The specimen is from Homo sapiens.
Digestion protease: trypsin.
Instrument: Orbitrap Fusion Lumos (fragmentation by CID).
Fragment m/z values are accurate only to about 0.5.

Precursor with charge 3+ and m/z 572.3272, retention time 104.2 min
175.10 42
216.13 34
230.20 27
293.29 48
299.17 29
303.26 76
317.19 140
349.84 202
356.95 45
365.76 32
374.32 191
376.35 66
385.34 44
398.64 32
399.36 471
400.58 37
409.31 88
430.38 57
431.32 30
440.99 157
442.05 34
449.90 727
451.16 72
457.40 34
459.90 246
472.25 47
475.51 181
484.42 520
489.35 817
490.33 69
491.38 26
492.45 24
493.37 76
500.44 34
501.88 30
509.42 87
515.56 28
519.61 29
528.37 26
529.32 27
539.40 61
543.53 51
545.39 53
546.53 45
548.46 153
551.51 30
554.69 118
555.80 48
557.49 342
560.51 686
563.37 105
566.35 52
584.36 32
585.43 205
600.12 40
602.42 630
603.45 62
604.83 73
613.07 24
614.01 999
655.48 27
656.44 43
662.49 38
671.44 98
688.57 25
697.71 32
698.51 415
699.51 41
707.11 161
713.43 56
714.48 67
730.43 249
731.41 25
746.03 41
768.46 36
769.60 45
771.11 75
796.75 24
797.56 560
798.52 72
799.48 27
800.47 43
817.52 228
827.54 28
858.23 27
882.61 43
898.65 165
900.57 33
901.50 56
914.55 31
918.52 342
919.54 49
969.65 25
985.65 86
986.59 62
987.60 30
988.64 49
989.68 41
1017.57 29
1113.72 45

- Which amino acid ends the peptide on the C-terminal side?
  Arginine (R).

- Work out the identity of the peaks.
  m/z 175.10: y1
m/z 303.26: y2
m/z 349.84: b4^2
m/z 365.76: y6^2
m/z 374.32: y3
m/z 399.36: b5^2
m/z 409.31: y7^2
m/z 440.99: b6-H2O^2
m/z 449.90: b6^2
m/z 457.40: b2
m/z 459.90: y8^2
m/z 472.25: y4-NH3
m/z 484.42: b7-H2O^2
m/z 489.35: y4
m/z 490.33: y4 M+1
m/z 509.42: y9^2
m/z 548.46: b8-H2O^2
m/z 557.49: b8^2 or a3
m/z 584.36: y5-H2O
m/z 585.43: b3
m/z 602.42: y5
m/z 603.45: y5 M+1
m/z 614.01: b9^2
m/z 671.44: b10^2
m/z 698.51: b4
m/z 699.51: b4 M+1
m/z 707.11: b11^2
m/z 730.43: y6
m/z 731.41: y6 M+1
m/z 797.56: b5
m/z 798.52: b5 M+1
m/z 817.52: y7
m/z 898.65: b6
m/z 918.52: y8
m/z 919.54: y8 M+1
m/z 985.65: b7
m/z 986.59: b7 M+1
m/z 1017.57: y9
m/z 1113.72: b8

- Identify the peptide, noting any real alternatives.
  [TMT6plex]-NIQLVTSQIDAQR
Reliability: very high, 99%